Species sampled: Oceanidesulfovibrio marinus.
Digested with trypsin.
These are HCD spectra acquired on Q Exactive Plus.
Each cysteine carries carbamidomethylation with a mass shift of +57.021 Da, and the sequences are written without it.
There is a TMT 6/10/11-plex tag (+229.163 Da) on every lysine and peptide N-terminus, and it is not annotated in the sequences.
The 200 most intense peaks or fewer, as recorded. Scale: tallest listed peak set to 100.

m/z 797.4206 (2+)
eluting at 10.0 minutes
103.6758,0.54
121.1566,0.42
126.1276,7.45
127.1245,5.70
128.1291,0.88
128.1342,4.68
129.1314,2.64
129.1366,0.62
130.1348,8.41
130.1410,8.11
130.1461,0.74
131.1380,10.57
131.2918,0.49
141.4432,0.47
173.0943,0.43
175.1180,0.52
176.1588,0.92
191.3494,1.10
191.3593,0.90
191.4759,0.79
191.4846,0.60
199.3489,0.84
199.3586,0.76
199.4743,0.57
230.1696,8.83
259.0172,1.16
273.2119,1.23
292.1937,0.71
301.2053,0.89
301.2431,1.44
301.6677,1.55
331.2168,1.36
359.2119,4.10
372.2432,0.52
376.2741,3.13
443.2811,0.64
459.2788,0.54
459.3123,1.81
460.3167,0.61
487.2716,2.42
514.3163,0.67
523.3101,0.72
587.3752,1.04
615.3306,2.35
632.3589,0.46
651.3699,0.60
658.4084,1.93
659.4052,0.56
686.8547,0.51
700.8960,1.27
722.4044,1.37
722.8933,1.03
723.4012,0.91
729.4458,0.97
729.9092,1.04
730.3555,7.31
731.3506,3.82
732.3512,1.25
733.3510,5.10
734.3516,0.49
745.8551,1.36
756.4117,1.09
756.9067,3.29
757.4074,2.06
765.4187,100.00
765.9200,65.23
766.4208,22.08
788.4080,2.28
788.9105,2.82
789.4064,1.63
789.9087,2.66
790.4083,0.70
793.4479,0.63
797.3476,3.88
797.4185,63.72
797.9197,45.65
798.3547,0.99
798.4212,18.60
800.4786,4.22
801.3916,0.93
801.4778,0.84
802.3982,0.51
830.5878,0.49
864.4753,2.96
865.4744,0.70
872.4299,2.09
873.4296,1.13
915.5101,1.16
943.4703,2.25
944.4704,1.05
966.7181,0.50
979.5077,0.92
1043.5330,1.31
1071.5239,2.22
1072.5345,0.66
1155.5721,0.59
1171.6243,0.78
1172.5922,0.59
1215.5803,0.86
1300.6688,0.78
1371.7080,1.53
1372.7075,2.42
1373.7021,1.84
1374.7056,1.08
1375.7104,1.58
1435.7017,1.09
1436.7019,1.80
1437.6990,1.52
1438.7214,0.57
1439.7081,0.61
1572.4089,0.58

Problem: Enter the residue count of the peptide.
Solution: 10 residues.

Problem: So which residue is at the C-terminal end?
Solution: That is lysine (K).

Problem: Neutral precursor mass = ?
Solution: It comes to 1592.827 Da, via (m/z − 1.00728) × 2.

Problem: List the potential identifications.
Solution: EQQDAAAQM[Oxidation]K (very high, 99%)

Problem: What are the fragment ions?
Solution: 376.2741 is y1+, 523.3101 is y2+, 651.3699 is y3+, 722.4044 is y4+, 793.4479 is y5+, 864.4753 is y6+, 979.5077 is y7+, 359.2119 is b1+, 487.2716 is b2+, 615.3306 is b3+, 730.3555 is b4+, 801.3916 is b5+, 872.4299 is b6+, 943.4703 is b7+, 1071.5239 is b8+, 459.3123 is y2-CH4SO+, 658.4084 is y4-CH4SO+, 729.4458 is y5-CH4SO+, 800.4786 is y6-CH4SO+, 915.5101 is y7-CH4SO+, 1171.6243 is y9-CH4SO+, 331.2168 is a1+, 459.2788 is a2+, 1043.5330 is a8+, 765.4187 is parent-CH4SO++, 788.4080 is parent-H2O++, 788.9105 is parent-NH3++, 797.4185 is parent++, 230.1696 is intact tag, 126.1276 is reporter, 127.1245 is reporter, 128.1291 is reporter, 128.1342 is reporter, 129.1314 is reporter, 129.1366 is reporter, 130.1348 is reporter, 130.1410 is reporter, 130.1461 is reporter, 131.1380 is reporter, 460.3167 is y2-CH4SO+ 13C, 723.4012 is y4+ 13C, 765.9200 is parent-CH4SO++ 13C, 766.4208 is parent-CH4SO++ 13C2, 789.4064 is parent-NH3++ 13C, 789.9087 is parent-NH3++ 13C2, 790.4083 is parent-NH3++ 13C3, 797.9197 is parent++ 13C, 798.4212 is parent++ 13C2, 801.4778 is y6-CH4SO+ 13C, 802.3982 is b5+ 13C, 865.4744 is y6+ 13C, 873.4296 is b6+ 13C, 944.4704 is b7+ 13C, 1072.5345 is b8+ 13C

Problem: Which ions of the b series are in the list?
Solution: b1, b2, b3, b4, b5, b6, b7 and b8.

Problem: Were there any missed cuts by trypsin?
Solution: There are none.